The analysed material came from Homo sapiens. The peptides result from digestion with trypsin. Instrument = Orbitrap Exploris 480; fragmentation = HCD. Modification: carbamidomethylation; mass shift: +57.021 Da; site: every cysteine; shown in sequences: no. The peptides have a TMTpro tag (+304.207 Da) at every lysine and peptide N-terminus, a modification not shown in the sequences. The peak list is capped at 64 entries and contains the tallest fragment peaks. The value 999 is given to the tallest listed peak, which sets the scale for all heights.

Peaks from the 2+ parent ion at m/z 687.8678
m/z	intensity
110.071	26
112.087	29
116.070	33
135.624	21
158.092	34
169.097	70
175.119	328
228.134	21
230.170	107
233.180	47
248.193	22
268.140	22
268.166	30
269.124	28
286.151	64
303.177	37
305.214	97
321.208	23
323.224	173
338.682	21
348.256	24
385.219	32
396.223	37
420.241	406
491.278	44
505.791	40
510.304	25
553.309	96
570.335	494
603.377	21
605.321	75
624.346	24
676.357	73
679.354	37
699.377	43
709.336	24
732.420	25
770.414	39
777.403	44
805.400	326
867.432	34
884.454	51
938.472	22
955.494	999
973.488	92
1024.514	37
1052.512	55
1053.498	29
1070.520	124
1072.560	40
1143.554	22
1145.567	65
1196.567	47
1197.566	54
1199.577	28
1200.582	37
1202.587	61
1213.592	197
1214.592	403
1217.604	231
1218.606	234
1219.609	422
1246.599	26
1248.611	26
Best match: N(deam)ANAEPAVQR
Confidence in the match: firm, 99%
Alternative assignments: n/a
Chemical formula: C51[13C]7H96N16[15N]2O20; Mass error: -1.0 ppm; Share of listed intensity explained: 57%; Backbone bonds with an ion: 8 of 9; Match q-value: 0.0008; From protein: CD99 antigen (CD99, P14209); Position in protein: 171-180
Ions assigned: 955.494 y9+, 570.335 y5+, 420.241 b1+, 175.119 y1+, 805.400 b5+, 305.214 tag ion, 553.309 y5-NH3+, 973.488 b7+, 605.321 b3+, 676.357 b4+, 169.097 int(PA), 286.151 y2-NH3+, 884.454 y8+, 491.278 b2+, 777.403 a5+, 699.377 y6+, 1072.560 b8+, 770.414 y7+, 303.177 y2+, 679.354 precursor-NH3++, 396.223 int(PAVQ), 867.432 y8-NH3+, 158.092 y1-NH3+, 385.219 y3-NH3+, 268.166 int(PAV), 112.087 imm R-NH3, 938.472 y9-NH3+, 228.134 int(VQ)